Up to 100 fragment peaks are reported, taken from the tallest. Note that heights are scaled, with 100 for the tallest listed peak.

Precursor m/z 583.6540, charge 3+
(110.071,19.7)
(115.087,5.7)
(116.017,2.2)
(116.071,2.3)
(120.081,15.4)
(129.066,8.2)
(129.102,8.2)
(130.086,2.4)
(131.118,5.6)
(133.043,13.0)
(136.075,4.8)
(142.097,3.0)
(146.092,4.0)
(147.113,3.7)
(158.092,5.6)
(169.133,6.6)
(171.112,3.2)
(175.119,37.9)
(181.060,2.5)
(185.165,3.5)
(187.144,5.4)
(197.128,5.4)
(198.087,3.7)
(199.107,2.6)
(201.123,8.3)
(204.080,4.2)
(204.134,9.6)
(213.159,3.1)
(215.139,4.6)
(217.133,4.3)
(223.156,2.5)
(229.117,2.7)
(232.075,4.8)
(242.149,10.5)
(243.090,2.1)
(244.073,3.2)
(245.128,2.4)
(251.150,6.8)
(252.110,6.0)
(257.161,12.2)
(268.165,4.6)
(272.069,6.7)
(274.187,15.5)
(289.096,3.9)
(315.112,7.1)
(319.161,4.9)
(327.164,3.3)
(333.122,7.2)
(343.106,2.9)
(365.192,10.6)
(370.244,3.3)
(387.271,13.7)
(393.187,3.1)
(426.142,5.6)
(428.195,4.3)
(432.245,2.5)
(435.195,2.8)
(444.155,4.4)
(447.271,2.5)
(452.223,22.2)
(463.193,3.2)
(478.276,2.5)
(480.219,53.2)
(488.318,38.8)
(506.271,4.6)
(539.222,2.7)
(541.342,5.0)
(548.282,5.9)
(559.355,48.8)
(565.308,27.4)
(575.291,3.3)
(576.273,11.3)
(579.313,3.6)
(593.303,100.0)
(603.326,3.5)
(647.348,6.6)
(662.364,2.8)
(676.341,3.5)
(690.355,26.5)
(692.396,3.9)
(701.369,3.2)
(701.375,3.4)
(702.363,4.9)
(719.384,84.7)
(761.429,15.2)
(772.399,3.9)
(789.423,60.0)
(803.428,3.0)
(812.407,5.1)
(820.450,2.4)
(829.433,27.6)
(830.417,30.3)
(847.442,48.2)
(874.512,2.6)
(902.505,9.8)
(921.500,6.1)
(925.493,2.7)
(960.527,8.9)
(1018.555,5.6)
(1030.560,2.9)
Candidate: DLNHLPVIQC[+57.0215]ATIVR (almost certain)
Modified residues: carbamidomethylation on C10
Molecular formula: C76H129N23O22S
Monoisotopic mass: 1747.9403 Da
Precursor error: -0.1 ppm
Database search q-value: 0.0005
Order taken from the database: D1-L2, N3-H4
Peak annotations:
- imm H, 110.071
- imm C(cam), 133.043
- y(1)-NH3, 158.092
- int. PV-CO, 169.133
- y(1), 175.119
- int. VI-CO, 185.165
- int. TI-CO, 187.144
- int. PV, 197.128
- a(2), 201.123
- int. C[+57.0215]A-CO, 204.080
- int. VI, 213.159
- int. TI, 215.139
- int. HL-CO, 223.156
- b(2), 229.117
- int. C[+57.0215]A, 232.075
- int. IQ, 242.149
- int. HL, 251.150
- int. NH, 252.110
- y(2)-NH3, 257.161
- y(2), 274.187
- int. QC[+57.0215], 289.096
- int. C[+57.0215]AT-H2O, 315.112
- int. C[+57.0215]AT, 333.122
- int. LNH, 365.192
- y(3)-NH3, 370.244
- y(3), 387.271
- int. HLPV, 447.271
- a(4), 452.223
- b(4)-NH3, 463.193
- int. LNHL, 478.276
- b(4), 480.219
- y(4), 488.318
- y(5)-H2O, 541.342
- y(5), 559.355
- a(5), 565.308
- b(5)-H2O, 575.291
- b(5)-NH3, 576.273
- b(5), 593.303
- a(6), 662.364
- b(6), 690.355
- y(6)-H2O, 701.375
- y(6)-NH3, 702.363
- y(6), 719.384
- a(7), 761.429
- b(7)-NH3, 772.399
- b(7), 789.423
- y(7)-H2O, 829.433
- y(7)-NH3, 830.417
- y(7), 847.442
- a(8), 874.512
- b(8), 902.505
- y(8), 960.527
- b(9), 1030.560

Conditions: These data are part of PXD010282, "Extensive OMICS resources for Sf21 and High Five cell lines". Species in the dataset: Spodoptera frugiperda and Trichoplusia ni. The sample: strain: Sf21; material: cells; extract: tryptic peptides, high pH reversed-phase prefractionated; method: MaxQuant Andromeda peak list, HCD FTMS. Digestion: trypsin. Note that fragments of known charge are reported as if singly charged.